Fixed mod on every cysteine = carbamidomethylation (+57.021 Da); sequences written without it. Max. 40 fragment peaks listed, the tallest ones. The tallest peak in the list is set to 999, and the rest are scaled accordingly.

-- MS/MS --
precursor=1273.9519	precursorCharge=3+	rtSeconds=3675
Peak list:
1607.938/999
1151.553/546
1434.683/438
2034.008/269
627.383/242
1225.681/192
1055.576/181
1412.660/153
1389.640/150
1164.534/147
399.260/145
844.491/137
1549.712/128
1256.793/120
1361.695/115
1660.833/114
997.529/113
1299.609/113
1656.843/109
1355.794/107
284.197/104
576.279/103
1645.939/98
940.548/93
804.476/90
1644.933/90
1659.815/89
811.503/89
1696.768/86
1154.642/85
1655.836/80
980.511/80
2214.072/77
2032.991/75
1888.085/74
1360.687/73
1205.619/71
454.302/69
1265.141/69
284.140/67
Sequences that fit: {"IEAQLQNSLPQPQAGGSLQYFDPWPSYCQGLQAK": 0.60}
Peak labels:
576.279: y10++
980.511: b9-NH3
997.529: b9
1151.553: y10
1205.619: b11-NH3
1299.609: y23++
1434.683: y12
1549.712: y13
1696.768: y14

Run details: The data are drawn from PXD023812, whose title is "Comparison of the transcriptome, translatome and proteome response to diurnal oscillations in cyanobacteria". The sample analysed here came from Synechocystis sp. PCC 6803 substr. GT-I. Peptides were generated by digestion with trypsin. Fragmentation: HCD; instrument: Q Exactive HF.